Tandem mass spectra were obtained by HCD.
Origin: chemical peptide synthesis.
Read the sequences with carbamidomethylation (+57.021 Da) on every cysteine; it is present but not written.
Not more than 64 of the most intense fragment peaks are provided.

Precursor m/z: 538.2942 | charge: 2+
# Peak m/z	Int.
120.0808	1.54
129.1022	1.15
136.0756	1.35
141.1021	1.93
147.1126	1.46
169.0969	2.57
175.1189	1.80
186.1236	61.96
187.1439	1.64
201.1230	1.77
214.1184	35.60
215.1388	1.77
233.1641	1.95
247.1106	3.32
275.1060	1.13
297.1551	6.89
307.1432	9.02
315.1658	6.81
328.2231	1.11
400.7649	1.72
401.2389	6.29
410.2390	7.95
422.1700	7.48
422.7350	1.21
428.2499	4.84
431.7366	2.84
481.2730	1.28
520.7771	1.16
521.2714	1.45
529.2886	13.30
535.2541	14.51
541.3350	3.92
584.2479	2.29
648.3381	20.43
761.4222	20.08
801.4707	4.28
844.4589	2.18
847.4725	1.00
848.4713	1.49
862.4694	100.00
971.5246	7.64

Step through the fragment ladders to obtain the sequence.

Precursor (2+) at m/z 538.2942: neutral mass 1074.574 Da.

The y ladder begins at 19.018 (water plus a proton) and is read from the C-terminus:
y1 147.1126: +128.0948 = K
y2 307.1432: +160.0306 = C(+57.02)
y3 422.1700: +115.0268 = D
y4 535.2541: +113.0841 = L/I
y5 648.3381: +113.0840 = L/I
y6 761.4222: +113.0841 = L/I
y7 862.4694: +101.0472 = T
Difference between MH+ and the last y ion: 213.11 = a gap, perhaps G + R, or N + V

b series read N-terminus first; origin at a proton (1.007):
b2 214.1184: +213.1111 = a gap, perhaps G + R, or N + V
b3 315.1658: +101.0474 = T
b4 428.2499: +113.0841 = L/I
b5 541.3350: +113.0851 = L/I

These steps get as far as [213.1111 Da]TLLLDCK, leaving the gaps open. Any L could be I.

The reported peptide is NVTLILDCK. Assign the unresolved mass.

213.1111 = NV (calculated 213.111)
The whole peptide comes to 1074.574 Da, against 1074.574 measured.

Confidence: very strong, 99%
Labelled peaks: y1 = 147.1126, y2 = 307.1432, y3 = 422.1700, y4 = 535.2541, y5 = 648.3381, y6 = 761.4222, y7 = 862.4694, y7²⁺ = 431.7366, y8²⁺ = 481.2730, b2 = 214.1184, b3 = 315.1658, b4 = 428.2499, b5 = 541.3350, y1-H2O = 129.1022, y7-H2O = 844.4589, y7-H2O²⁺ = 422.7350, b3-H2O = 297.1551, b4-H2O = 410.2390, a2 = 186.1236, prec-H2O²⁺ = 529.2886, int TL-CO = 187.1439, int VT = 201.1230, int TL = 215.1388, int TLI = 328.2231